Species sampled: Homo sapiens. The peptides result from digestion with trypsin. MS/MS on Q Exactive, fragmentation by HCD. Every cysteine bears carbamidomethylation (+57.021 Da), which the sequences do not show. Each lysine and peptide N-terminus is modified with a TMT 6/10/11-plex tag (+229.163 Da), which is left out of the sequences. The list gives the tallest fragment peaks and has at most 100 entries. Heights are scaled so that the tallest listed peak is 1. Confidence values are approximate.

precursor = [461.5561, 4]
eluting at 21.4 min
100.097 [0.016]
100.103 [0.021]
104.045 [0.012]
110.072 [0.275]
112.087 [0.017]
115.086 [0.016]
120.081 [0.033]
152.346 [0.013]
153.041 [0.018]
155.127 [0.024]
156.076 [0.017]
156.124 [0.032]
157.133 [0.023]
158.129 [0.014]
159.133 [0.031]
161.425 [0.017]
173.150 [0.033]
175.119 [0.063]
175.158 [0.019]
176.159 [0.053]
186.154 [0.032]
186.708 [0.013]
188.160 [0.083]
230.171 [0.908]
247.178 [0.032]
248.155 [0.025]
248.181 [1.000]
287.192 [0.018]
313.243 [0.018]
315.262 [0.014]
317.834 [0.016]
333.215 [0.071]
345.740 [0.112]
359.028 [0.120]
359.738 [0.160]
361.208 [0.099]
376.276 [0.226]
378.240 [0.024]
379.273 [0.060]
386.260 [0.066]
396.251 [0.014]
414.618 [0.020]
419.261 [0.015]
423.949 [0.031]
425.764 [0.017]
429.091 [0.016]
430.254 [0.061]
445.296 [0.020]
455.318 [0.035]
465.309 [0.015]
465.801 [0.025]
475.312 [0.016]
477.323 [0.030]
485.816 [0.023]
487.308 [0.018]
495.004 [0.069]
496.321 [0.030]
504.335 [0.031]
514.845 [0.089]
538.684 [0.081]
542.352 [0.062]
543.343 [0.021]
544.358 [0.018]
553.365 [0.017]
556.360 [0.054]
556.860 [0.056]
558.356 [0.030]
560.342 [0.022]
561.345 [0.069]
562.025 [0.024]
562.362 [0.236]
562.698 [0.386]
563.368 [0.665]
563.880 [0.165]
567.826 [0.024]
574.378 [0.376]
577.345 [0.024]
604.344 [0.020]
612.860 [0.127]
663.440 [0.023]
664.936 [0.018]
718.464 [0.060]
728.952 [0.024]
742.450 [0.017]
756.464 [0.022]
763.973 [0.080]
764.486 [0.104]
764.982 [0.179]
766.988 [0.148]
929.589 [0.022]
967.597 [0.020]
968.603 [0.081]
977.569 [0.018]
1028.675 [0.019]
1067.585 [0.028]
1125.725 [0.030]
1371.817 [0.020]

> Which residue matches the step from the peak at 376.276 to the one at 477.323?
A difference of 101.047 is observed; it matches threonine (T), residue mass 101.048.

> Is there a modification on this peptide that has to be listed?
No modifications to list.

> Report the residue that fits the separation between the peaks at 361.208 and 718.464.
The residue matching the gap of 357.256 is lysine (K) with a TMT 6/10/11-plex tag, residue mass 357.258.

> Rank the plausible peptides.
MKPPKPTK
Conf.: 99%

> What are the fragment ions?
230.171 -> cleaved tag; 333.215 -> a1; 359.738 -> b2++; 361.208 -> b1; 376.276 -> y1; 423.949 -> b5+++; 477.323 -> y2; 495.004 -> y7+++; 514.845 -> y5++; 556.360 -> y3-H2O; 563.368 -> y6++; 574.378 -> y3; 718.464 -> b2; 1028.675 -> y5; 1125.725 -> y6

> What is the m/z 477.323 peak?
The peak at m/z 477.323 is assigned to y2, which represents the last 2 residues (TK), charge 1+.

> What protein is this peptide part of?
Acrosomal protein KIAA1210 (KIAA1210, Q9ULL0), residues 1643 to 1650; it is shared, with other genes numbering 1.